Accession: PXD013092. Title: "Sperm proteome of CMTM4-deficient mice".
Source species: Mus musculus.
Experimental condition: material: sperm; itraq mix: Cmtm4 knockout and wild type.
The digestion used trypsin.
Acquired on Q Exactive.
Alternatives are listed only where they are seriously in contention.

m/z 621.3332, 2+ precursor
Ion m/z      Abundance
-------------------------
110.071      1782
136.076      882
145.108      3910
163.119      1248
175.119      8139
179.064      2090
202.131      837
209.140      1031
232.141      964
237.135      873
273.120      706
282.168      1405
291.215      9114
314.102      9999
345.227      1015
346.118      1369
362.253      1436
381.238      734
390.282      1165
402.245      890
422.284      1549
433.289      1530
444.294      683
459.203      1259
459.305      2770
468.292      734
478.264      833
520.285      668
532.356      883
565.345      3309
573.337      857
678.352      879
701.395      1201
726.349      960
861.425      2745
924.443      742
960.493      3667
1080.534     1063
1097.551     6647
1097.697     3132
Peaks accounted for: y1 = 175.119 | y7 = 701.395 | y8 = 861.425 | y9 = 960.493 | b1 = 282.168 | b2 = 381.238 | b6 = 726.349 | y2-NH3 = 273.120 | int. C(cam)GGA = 346.118 | Imm-H = 110.071 | cleaved tag = 145.108
Rank 1: (itraq4)-HVC(cam)GGALIDR
Conf.: 0.99
Also possible: none close
Formula: C49[13C]3H88N17[15N]O15S | Theoretical neutral mass: 1240.6468 Da | Share of listed intensity explained: 31% | Species: Mus musculus | Residues whose order the peaks leave open: G4-A6, L7-D9